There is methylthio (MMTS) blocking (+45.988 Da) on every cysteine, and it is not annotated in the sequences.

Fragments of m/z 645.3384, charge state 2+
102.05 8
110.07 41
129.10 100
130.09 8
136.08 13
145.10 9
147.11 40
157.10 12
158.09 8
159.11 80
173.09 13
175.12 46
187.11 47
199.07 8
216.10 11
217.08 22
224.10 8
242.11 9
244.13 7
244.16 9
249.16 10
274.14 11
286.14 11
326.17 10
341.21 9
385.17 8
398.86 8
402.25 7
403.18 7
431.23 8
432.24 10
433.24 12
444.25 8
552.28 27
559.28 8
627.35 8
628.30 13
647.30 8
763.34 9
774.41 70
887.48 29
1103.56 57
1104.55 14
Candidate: SVSELKDEVQR
Conf.: 0.99
Molecular formula: C53H92N16O21 | Monoisotopic mass: 1288.6623 Da | Error: -0.0 ppm | Explained intensity: 54% | Source protein: Uncharacterized protein YOR296W (YOR296W, Q08748) | Neutral mass: 1288.662 Da | Order taken from the database: S1-V2, K6-E8, V9-Q10
Annotation:
| m/z | ion |
|---|---|
| 102.05 | immonium E |
| 158.09 | y1-NH3 |
| 159.11 | a2 |
| 175.12 | y1 |
| 187.11 | b2 |
| 199.07 | internal SE-H2O |
| 217.08 | internal SE |
| 244.13 | internal KD |
| 274.14 | b3 |
| 385.17 | b4-H2O |
| 402.25 | y3 |
| 403.18 | b4 |
| 444.25 | y7++ |
| 552.28 | y9++ |
| 628.30 | y5-H2O |
| 774.41 | y6 |
| 887.48 | y7 |
| 1103.56 | y9 |

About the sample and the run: Organism of origin: Saccharomyces cerevisiae. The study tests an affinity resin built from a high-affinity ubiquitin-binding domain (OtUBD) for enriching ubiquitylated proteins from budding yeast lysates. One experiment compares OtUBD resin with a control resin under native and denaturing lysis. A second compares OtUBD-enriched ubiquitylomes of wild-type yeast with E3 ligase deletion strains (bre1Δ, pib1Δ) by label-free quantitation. The sample: material: whole cell lysate, affinity pulldown eluate; medium: YPD; time: mid-exponential phase. Proteolytic enzyme: trypsin. The instrument used was Q Exactive.